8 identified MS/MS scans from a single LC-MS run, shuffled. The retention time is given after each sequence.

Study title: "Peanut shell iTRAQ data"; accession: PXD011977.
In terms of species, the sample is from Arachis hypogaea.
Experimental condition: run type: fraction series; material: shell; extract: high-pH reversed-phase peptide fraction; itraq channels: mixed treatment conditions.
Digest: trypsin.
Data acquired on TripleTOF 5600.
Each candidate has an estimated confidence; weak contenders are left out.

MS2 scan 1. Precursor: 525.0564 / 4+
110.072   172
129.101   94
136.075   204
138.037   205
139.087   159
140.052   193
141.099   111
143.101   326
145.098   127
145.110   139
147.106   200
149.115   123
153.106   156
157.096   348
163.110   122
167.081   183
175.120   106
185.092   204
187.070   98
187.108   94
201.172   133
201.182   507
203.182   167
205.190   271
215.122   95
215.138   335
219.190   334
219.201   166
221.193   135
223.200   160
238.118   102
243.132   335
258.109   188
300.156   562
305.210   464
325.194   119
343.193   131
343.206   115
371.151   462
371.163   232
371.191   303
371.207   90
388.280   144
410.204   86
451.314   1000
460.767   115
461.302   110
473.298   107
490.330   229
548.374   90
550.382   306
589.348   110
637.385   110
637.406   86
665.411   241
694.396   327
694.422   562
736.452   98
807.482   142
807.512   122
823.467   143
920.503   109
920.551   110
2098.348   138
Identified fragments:
451.31 y1
300.16 b3
305.21 cleaved tag
215.14 a2
243.13 b2
550.38 y2
371.19 b4
665.41 y3
258.11 int(EGA)
823.47 y5
807.48 y10^2
460.77 y6^2
920.55 y6
589.35 b9^2
736.45 y4
Interpretation: IEGAIGFGK(itraq8)PSADVK(itraq8)
Probability correct: 0.99
Other contenders: -
tR = 15.6 min

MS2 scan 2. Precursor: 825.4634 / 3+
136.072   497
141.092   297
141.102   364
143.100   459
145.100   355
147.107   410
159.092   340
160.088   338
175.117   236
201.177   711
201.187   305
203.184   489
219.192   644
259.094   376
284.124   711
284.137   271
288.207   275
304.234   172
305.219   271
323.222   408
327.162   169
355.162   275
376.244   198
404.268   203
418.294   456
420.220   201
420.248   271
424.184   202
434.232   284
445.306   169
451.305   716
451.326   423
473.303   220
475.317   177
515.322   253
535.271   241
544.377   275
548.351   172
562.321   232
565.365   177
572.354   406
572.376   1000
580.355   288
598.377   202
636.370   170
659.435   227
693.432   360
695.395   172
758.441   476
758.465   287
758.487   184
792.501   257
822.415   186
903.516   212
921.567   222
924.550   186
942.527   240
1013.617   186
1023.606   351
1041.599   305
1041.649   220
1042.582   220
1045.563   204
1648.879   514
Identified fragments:
572.38 b3
284.12 int(PAD)
758.44 b4
451.33 y1
693.43 y3
1023.61 b7-18
159.09 W immonium
1041.60 b7
580.36 y2
355.16 int(PADA)
544.38 a3
792.50 y4
942.53 b6
921.57 y5
473.30 b2
445.31 a2
Interpretation: (itraq8)-PAVWPSVPADASAEVLEK(itraq8)
Probability correct: 0.99
Other contenders: -
tR = 35.5 min

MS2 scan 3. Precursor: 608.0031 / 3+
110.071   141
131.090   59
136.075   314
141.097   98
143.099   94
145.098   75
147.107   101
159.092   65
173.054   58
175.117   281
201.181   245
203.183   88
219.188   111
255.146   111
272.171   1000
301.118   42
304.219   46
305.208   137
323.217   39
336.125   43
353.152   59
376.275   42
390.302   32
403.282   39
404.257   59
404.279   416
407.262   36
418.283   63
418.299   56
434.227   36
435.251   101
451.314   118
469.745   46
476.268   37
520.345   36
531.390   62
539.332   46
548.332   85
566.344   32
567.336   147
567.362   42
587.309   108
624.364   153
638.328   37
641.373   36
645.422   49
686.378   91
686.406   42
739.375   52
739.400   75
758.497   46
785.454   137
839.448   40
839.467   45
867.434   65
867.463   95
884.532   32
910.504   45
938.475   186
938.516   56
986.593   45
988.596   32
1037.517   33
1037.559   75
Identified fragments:
272.17 y2
404.28 b1
136.08 Y immonium
175.12 y1
938.48 b6
624.36 b3
567.34 b2
785.45 y7
255.15 y2-17
587.31 y5
867.46 b5
686.38 y6
739.40 b4
1037.56 b7
173.05 int(GN(deam))
938.52 y9-17
839.45 a5
884.53 y8
Interpretation: (itraq8)-VYGN(deam)QAVVVSIDPR
Probability correct: 0.95
Other contenders: (itraq8)-VYGNQ(deam)AVVVSIDPR, 0.05
These differ only in where the modification sits.
tR = 23.9 min

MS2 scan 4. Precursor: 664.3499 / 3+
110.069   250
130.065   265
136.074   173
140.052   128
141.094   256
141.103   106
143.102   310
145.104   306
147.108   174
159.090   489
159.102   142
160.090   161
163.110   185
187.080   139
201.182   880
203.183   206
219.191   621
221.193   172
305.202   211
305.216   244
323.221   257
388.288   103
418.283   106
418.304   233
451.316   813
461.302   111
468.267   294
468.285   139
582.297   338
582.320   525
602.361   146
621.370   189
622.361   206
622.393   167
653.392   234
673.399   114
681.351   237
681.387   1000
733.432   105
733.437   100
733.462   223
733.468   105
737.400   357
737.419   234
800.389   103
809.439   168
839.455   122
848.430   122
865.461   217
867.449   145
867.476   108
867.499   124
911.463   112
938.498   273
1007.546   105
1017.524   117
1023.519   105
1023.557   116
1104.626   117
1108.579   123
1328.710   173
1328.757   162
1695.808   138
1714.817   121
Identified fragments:
681.39 b3
451.32 y1
582.32 b2
159.09 W immonium
938.50 b5
653.39 a3
737.42 y4
865.46 y5
136.07 Y immonium
622.39 y3
468.29 b1
1108.58 b7-18
848.43 y5-17
867.48 b4
Interpretation: (itraq8)-YNVWASTQN(deam)GNK(itraq8)
Probability correct: 0.95
Other contenders: -
tR = 17.1 min

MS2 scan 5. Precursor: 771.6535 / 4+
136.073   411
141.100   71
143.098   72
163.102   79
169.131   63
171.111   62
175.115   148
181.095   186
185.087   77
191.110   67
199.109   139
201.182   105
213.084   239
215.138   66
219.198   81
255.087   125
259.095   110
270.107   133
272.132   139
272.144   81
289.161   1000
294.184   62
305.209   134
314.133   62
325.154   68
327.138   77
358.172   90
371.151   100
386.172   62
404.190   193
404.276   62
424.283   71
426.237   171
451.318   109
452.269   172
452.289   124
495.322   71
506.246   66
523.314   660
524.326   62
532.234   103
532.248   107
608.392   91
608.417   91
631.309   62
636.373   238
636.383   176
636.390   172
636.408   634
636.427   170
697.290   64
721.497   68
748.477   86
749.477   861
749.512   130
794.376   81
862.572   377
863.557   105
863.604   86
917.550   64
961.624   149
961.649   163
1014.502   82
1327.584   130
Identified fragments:
289.16 y2
749.48 b4
523.31 b2
636.41 b3
136.07 Y immonium
862.57 b5
404.19 y3
426.24 int(PTLN)
961.65 b6
199.11 int(PT)
272.13 y2-17
270.11 int(PDG)
1327.58 y11
452.29 b1
532.25 y4
608.42 a3
794.38 y6
424.28 a1
495.32 a2
215.14 int(TL)
631.31 y5
171.11 int(PT-28)
314.13 int(TPD)
Interpretation: (itraq8)-FALLLVPTLNPDGTPDTGYYVQN(deam)NR
Probability correct: 0.98
Other contenders: -
tR = 56.9 min

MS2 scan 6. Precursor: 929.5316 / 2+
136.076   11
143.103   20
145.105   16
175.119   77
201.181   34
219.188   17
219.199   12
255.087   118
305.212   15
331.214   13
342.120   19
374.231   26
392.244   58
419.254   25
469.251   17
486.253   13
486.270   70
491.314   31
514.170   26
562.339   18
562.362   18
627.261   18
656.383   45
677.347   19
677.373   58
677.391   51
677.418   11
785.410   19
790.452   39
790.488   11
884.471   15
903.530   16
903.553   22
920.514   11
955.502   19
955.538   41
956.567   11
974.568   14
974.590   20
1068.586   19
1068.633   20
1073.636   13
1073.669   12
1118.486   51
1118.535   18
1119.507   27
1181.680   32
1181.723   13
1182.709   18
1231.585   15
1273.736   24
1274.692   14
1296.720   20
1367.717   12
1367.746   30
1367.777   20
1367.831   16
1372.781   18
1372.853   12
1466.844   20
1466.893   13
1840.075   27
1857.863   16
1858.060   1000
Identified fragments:
1858.06 precursor
175.12 y1
486.27 y4
392.24 b1
677.37 b4
656.38 y6
955.54 y9
790.45 b5
1181.68 y11
491.31 b2
1367.75 y13
1273.74 b10
903.55 b6
974.59 b7
1466.84 y14
1296.72 y12
785.41 y7
1068.59 y10
562.34 b3
1372.78 b11
469.25 y9-18^2
305.21 cleaved tag
884.47 y8
1073.64 b8
920.51 precursor-18^2
956.57 b7-18
Interpretation: (itraq8)-SVADIIAVEAVPVDR
Probability correct: 0.99
Other contenders: -
tR = 35.8 min

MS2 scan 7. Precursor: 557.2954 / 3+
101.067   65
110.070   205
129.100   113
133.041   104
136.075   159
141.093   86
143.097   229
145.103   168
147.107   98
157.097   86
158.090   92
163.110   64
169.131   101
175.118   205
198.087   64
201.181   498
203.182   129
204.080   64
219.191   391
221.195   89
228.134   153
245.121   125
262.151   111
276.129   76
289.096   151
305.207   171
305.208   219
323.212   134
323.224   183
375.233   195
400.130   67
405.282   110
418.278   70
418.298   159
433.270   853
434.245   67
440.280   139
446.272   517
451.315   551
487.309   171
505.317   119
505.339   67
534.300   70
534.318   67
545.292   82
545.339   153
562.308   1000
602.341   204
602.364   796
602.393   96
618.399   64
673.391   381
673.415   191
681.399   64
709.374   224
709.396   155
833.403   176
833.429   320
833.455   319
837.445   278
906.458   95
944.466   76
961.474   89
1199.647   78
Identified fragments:
562.31 b2
433.27 b1
602.36 y6
446.27 y4
673.39 y7
833.43 y8
837.45 b4
709.37 b3
175.12 y1
375.23 y3
228.13 int(AGV)
545.34 y5
289.10 int(QC(cam))
245.12 y2-17
129.10 int(GV-28)
262.15 y2
405.28 a1
133.04 C(cam) immonium
158.09 y1-17
961.47 y9
157.10 int(GV)
545.29 b2-17
944.47 y9-17
534.32 a2
681.40 a3
Interpretation: (itraq8)-QEFQC(cam)AGVALSR
Probability correct: 0.99
Other contenders: -
tR = 16.7 min

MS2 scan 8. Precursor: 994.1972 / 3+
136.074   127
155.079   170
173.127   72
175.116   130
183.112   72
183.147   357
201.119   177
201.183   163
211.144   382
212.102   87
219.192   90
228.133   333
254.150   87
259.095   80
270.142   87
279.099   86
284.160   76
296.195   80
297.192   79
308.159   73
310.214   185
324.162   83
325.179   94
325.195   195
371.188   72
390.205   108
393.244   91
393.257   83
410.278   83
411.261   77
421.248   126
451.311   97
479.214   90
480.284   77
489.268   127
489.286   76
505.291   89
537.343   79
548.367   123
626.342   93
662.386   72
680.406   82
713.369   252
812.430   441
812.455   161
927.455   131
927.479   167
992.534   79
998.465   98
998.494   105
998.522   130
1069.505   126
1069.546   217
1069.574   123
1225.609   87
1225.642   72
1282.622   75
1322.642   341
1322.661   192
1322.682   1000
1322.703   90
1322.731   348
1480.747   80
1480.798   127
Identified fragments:
1322.68 y13
812.43 y7
228.13 b2
713.37 y6
1069.55 y10
310.21 int(PLV)
927.46 y8
175.12 y1
136.07 Y immonium
421.25 b4-17
390.21 y3
998.49 y9
626.34 y5
479.21 int(SLYD)
254.15 int(PGV)
1480.75 y15
297.19 a3
537.34 b5
411.26 int(PLVT)
489.29 y4
308.16 b3-17
1225.64 y12
Interpretation: LNPLVTSLSLYDIAGTPGVAADVSHVNTR
Probability correct: 0.99
Other contenders: -
tR = 46.9 min